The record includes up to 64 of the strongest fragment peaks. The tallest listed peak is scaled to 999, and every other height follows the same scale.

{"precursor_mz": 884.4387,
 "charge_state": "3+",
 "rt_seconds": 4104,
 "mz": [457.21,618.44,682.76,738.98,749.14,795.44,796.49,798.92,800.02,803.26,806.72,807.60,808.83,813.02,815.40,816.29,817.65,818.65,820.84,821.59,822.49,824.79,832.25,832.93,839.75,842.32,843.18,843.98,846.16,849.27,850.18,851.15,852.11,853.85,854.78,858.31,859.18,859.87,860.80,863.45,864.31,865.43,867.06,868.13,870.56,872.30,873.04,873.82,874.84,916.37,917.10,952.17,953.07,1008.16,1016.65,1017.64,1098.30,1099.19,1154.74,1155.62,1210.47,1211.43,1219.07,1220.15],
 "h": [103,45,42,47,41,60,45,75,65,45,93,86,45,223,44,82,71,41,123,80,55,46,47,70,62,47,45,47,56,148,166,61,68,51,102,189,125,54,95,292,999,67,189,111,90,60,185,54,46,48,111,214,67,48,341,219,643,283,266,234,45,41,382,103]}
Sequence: [+57.0215]-GTQLYEANQLLQFENNAEDLKR (0.65) or none of these (0.35)
Peaks accounted for:
457.21  b4
738.98  y12²⁺
795.44  y13²⁺
813.02  y20³⁺
952.17  y16²⁺ or b16-H2O²⁺
1016.65  y17²⁺
1098.30  y18²⁺
1154.74  y19²⁺
1219.07  y20²⁺

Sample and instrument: Digestion protease: trypsin. Fragmentation = CID. Fragment tolerance: 0.5 m/z.